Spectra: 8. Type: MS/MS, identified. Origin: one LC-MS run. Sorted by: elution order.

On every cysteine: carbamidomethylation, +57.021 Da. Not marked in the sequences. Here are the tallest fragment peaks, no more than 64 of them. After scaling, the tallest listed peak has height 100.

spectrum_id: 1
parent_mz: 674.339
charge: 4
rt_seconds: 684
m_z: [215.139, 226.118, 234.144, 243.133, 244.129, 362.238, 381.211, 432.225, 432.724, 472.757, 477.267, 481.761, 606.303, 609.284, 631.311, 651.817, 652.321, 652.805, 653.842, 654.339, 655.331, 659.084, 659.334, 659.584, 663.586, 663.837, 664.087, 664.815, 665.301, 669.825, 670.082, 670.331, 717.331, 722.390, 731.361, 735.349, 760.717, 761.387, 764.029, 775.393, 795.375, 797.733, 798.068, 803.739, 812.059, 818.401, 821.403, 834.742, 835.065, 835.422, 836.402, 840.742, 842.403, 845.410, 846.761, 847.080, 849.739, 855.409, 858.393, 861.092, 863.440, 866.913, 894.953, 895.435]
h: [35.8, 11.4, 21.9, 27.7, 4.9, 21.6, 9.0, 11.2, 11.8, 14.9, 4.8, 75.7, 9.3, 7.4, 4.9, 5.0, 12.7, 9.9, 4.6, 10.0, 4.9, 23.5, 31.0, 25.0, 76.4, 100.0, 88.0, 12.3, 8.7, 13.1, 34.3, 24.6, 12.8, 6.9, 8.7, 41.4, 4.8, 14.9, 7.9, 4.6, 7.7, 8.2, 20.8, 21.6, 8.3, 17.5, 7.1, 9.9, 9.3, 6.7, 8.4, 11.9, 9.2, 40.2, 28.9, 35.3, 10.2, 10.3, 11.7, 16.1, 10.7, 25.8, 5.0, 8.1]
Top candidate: [Carbamyl]-IEEDKKETEDKKTDVKEEDKSK [99%]
Identified fragments: y8++ = 481.76, y6 = 735.35, precursor-NH3++++ = 670.08, y21+++ = 846.76, b14++ = 866.91, precursor-NH3++++ isotope = 670.33, y2 = 234.14, y3 = 362.24, y20+++ = 803.74, y8-H2O++ = 472.76, precursor-H2O++++ = 669.83, y6-H2O = 717.33, y7++ isotope = 432.72, b14-NH3++ = 858.39, y7++ = 432.23, y7 = 863.44, y5 = 606.30, y18+++ = 722.39, y4 = 477.27, y19+++ = 760.72, y11++ = 653.84, y13++ = 775.39

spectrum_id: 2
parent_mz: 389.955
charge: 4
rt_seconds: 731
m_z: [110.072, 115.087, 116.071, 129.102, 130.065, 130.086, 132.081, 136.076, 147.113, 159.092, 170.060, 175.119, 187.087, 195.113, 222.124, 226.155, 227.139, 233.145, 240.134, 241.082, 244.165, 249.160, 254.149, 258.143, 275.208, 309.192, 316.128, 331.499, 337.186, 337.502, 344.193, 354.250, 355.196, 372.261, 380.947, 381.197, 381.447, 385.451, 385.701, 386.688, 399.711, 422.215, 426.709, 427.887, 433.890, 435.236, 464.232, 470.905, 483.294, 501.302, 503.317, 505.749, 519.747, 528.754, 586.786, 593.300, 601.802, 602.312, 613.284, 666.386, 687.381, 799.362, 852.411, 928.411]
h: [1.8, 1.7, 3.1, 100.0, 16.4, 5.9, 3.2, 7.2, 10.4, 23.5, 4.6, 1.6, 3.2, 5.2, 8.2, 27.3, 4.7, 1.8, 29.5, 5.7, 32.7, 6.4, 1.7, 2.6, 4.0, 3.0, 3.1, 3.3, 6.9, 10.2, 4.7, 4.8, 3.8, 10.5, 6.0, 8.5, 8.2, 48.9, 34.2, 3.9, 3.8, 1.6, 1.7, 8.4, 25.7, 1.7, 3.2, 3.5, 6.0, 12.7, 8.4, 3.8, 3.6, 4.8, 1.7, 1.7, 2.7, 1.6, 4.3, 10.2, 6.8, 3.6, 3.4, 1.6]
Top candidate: EKPKEEEWEKPK [99%]
Identified fragments: y1-H2O = 129.10, precursor-H2O++++ = 385.45, precursor-NH3++++ = 385.70, y2 = 244.17, b2-H2O = 240.13, y2-H2O = 226.16, y10+++ = 433.89, imm(W) = 159.09, y4 = 501.30, y3 = 372.26, y1 = 147.11, b3-H2O = 337.19, y5 = 687.38, b4 = 483.29, y1-NH3 = 130.09, y3-H2O = 354.25, b8++ = 528.75, y5++ = 344.19, y2-NH3 = 227.14, int(PKEEE) = 613.28, b3 = 355.20, y6-H2O++ = 399.71, b8-H2O++ = 519.75, int(PKEEEW) = 799.36, b11+++ = 470.91, b7-H2O = 852.41, y7-H2O++ = 464.23, int(EW) = 316.13, y9++ = 601.80, b2 = 258.14, b4-H2O++ = 233.15, y9-NH3++ = 593.30, b7-H2O++ = 426.71

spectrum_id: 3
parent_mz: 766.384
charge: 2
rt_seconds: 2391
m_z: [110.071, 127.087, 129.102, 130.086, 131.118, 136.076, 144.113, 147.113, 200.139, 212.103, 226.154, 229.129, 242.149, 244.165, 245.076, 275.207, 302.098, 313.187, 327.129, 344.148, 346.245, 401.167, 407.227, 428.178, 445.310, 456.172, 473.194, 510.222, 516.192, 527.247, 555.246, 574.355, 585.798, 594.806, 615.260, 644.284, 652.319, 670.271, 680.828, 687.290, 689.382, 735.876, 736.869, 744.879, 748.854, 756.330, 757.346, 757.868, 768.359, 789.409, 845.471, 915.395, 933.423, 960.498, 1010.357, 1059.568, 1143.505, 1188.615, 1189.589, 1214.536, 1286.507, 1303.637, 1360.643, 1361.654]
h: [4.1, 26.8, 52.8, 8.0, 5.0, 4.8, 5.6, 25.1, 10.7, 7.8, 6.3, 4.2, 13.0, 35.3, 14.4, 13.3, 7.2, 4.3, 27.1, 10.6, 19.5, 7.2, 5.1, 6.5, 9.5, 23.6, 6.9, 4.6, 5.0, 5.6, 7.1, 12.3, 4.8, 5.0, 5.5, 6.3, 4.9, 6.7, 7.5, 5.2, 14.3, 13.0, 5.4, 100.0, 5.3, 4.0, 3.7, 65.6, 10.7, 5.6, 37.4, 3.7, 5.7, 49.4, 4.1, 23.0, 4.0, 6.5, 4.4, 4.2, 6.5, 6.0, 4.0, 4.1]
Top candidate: [Carbamyl]-KGDEVDGVDEVAKK [99%]
Identified fragments: precursor-NH3++ = 757.87, y1-H2O = 129.10, y9 = 960.50, y8 = 845.47, b3-NH3 = 327.13, y1 = 147.11, b4-NH3 = 456.17, y10 = 1059.57, y3 = 346.25, int(DE) = 245.08, y6 = 689.38, y2 = 275.21, y5 = 574.36, int(AK) = 200.14, y4 = 445.31, y1-NH3 = 130.09, b2-NH3 = 212.10, y13++ = 680.83, int(GDEV) = 401.17, int(GDE) = 302.10, b5-NH3 = 555.25, b4 = 473.19, b6-NH3 = 670.27, y11 = 1188.62, y12 = 1303.64, a1 = 144.11, b6 = 687.29, y11++ = 594.81, y12++ = 652.32, y11-H2O++ = 585.80, b2 = 229.13

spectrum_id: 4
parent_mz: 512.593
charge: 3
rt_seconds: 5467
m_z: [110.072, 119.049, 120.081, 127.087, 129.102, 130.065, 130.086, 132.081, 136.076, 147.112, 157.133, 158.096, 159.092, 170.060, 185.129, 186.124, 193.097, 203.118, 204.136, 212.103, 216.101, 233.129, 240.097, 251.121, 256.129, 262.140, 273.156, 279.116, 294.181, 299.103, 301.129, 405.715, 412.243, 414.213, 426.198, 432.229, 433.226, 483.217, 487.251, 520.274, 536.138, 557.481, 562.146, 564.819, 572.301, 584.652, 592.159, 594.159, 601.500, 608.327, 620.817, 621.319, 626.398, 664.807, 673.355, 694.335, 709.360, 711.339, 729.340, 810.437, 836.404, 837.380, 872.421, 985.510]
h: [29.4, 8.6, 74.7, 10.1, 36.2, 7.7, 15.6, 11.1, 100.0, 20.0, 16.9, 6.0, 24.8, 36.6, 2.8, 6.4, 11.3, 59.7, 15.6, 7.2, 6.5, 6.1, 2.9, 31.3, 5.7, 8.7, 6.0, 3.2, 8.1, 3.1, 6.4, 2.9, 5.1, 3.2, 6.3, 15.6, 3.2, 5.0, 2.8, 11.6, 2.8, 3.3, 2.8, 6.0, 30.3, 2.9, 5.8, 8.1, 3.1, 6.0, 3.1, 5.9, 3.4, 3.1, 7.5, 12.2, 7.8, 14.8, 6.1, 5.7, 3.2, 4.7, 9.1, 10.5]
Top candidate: [Carbamyl]-FMTKIYHPNVDK [90%]
Identified fragments: imm(Y) = 136.08, imm(F) = 120.08, y1-H2O = 129.10, y5 = 572.30, imm(H) = 110.07, y1 = 147.11, y1-NH3 = 130.09, y8 = 985.51, y7 = 872.42, y2 = 262.14, y6 = 709.36, y11++ = 673.36, int(PNVD) = 426.20, b6++ = 414.21

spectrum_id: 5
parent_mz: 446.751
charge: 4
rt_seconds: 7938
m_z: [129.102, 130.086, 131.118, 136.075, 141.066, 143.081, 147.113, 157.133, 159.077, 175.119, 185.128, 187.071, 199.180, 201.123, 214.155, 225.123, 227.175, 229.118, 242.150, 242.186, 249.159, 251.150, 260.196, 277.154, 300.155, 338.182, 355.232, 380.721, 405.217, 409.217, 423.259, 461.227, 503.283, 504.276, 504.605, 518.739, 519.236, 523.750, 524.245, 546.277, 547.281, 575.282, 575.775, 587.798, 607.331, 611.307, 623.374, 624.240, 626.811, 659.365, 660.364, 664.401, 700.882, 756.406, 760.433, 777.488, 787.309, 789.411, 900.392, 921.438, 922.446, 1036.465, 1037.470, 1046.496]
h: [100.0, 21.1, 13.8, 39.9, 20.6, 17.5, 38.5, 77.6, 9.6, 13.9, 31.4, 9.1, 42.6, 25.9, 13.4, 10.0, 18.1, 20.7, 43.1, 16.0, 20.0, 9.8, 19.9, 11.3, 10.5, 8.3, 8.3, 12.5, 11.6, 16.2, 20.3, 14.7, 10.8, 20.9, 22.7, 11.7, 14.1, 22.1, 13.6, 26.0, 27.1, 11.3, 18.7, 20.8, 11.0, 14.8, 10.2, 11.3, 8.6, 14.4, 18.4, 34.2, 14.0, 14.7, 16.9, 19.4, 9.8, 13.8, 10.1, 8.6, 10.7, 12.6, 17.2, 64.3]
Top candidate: AALQILKPEEHMYLK [99%]
Identified fragments: y1-H2O = 129.10, y8 = 1046.50, imm(Y) = 136.08, y1 = 147.11, y8++ = 523.75, y1-NH3 = 130.09, y9++ = 587.80, y3 = 423.26, y2 = 260.20, b2 = 143.08, y2-H2O = 242.19, y12-NH3++ = 756.41, y11++ = 700.88, int(PEEHM) = 624.24, b11-NH3++ = 607.33, int(PEEHMY) = 787.31, int(LQI) = 355.23

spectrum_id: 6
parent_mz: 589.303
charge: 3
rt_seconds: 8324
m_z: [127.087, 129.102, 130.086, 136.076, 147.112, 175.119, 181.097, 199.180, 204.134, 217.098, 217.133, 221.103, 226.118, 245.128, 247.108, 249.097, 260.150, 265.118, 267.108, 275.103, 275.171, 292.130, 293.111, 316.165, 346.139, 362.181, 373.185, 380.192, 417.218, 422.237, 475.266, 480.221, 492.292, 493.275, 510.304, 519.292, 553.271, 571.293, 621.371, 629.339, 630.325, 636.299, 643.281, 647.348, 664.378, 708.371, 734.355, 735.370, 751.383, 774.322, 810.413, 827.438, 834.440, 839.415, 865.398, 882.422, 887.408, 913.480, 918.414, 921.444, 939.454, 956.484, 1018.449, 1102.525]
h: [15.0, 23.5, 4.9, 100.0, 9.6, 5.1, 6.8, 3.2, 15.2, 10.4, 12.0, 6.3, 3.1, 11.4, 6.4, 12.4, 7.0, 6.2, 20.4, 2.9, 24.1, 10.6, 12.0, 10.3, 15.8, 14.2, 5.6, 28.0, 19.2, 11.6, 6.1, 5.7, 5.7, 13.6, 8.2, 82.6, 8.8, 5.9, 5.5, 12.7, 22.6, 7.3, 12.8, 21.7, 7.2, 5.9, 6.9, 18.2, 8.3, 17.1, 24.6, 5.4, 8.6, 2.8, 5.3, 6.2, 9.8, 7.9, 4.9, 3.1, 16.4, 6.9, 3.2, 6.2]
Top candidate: EHLLK[Carbamyl]YEYQPFAGK [99%]
Identified fragments: imm(Y) = 136.08, y5 = 519.29, b3 = 380.19, y7 = 810.41, y3 = 275.17, y1-H2O = 129.10, y6-NH3 = 630.33, y6 = 647.35, b2 = 267.11, y8 = 939.45, y2 = 204.13, b3-H2O = 362.18, b4 = 493.28, b2-H2O = 249.10, int(PF-CO) = 217.13, int(YE) = 293.11, y4 = 422.24, int(PF) = 245.13, int(YQ) = 292.13, int(PFA) = 316.17, y1 = 147.11, b5 = 664.38, y5++ = 260.15, b7 = 956.48, y9 = 1102.53, int(YE-CO) = 265.12, b4-H2O = 475.27, int(QPF) = 373.19, b6 = 827.44, y1-NH3 = 130.09, y8-H2O = 921.44, int(QP) = 226.12, int(YE-H2O) = 275.10

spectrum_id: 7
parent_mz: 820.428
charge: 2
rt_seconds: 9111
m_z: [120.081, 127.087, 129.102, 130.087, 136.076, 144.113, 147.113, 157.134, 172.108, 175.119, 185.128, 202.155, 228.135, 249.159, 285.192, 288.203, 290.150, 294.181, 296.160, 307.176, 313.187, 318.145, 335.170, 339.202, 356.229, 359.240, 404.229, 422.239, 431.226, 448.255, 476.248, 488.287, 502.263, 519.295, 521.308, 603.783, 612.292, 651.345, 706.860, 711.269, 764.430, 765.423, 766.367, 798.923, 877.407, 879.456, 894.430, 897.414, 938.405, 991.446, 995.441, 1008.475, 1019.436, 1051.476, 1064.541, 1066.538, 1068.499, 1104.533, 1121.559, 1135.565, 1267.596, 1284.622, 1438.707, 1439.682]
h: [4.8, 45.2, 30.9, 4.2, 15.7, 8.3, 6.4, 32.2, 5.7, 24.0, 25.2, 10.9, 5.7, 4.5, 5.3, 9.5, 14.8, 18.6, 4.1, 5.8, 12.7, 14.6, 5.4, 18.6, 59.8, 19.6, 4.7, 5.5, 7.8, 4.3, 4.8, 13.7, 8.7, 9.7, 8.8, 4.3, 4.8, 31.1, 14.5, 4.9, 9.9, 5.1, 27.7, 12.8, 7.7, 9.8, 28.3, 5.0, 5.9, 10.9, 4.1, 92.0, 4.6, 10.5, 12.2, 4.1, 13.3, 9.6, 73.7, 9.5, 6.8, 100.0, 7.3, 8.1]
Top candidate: [Carbamyl]-AIKYLNQDYEALR [99%]
Identified fragments: y10 = 1284.62, y8 = 1008.48, y9 = 1121.56, b3 = 356.23, int(AL-CO) = 157.13, y5 = 651.35, y7 = 894.43, y6 = 766.37, int(AL) = 185.13, y1 = 175.12, y3 = 359.24, b3-NH3 = 339.20, imm(Y) = 136.08, y11++ = 706.86, y4 = 488.29, y8-NH3 = 991.45, b4 = 519.30, y9-NH3 = 1104.53, y2 = 288.20, b4-NH3 = 502.26, y7-NH3 = 877.41, y10-NH3 = 1267.60, b2 = 228.14

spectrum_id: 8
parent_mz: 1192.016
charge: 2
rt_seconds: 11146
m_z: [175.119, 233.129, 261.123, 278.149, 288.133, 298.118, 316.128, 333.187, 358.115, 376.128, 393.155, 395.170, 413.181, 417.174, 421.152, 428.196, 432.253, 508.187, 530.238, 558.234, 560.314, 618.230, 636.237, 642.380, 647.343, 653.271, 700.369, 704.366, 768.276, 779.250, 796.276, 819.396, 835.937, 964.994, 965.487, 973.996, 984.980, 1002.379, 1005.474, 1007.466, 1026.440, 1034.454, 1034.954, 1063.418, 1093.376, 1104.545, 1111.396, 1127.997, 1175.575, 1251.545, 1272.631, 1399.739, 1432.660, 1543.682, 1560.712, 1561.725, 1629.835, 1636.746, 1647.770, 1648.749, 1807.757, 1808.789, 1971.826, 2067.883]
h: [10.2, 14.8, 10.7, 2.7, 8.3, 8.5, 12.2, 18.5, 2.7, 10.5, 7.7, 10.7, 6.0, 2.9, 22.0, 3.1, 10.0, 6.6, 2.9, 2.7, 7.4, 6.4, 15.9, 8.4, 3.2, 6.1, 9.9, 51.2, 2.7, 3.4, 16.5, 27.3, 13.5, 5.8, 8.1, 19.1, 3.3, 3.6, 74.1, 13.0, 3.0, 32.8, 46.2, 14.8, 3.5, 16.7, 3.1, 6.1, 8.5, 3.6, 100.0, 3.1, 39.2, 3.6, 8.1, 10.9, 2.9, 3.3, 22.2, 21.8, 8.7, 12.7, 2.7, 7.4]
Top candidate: EWPYCSQCPAVWN[Deamidated]GSGAVSAR [99%]
Identified fragments: y13 = 1272.63, y10 = 1005.47, y8 = 704.37, y19++ isotope = 1034.95, y14 = 1432.66, y19++ = 1034.45, y9 = 819.40, y16 = 1647.77, int(PYC) = 421.15, y3 = 333.19, y11 = 1104.55, int(PYCSQC) = 796.28, int(PY-CO) = 233.13, b2 = 316.13, y15 isotope = 1561.73, b3-H2O = 395.17, int(PY) = 261.12, int(CSQ) = 376.13, y1 = 175.12, y4 = 432.25, y17 = 1807.76, b2-H2O = 298.12, y12 = 1175.58, a2 = 288.13, y15 = 1560.71, y19 = 2067.88, y6 = 560.31, int(PYCS) = 508.19, b3 = 413.18, y15-NH3 = 1543.68, b8-H2O = 1093.38, y7 = 647.34, b8 = 1111.40, int(CPAV) = 428.20, int(CSQ-H2O) = 358.12, b4-H2O = 558.23

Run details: Organism(s): Homo sapiens. Recorded for this sample: strain: LoVo. Proteolysis: trypsin. For these spectra the fragmentation method was HCD.